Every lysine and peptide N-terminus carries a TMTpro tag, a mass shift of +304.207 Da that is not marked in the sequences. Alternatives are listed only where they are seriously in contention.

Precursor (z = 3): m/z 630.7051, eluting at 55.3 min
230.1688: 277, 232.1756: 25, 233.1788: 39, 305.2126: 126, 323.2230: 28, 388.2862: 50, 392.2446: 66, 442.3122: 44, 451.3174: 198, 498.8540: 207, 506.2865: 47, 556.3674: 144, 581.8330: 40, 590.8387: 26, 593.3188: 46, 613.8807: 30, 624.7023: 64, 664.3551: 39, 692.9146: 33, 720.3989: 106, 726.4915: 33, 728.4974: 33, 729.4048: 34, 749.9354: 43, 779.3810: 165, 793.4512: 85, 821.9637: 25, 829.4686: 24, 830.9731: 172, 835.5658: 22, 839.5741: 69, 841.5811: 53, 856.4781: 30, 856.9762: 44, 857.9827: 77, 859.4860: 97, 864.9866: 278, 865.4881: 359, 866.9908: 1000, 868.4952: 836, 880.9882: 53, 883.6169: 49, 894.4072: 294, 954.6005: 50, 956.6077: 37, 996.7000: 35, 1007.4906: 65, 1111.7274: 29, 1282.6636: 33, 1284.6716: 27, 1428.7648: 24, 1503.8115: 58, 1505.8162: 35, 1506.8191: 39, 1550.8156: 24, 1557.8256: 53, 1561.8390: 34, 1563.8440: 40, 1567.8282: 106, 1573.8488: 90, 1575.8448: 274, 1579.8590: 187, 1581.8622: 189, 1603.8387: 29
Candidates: unidentified
Neutral mass: 1889.093 Da

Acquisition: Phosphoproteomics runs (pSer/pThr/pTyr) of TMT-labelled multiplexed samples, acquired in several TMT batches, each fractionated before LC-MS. Conditions of this sample: fraction: 5. The peptides come from proteins digested with trypsin. Peptides were fragmented with HCD.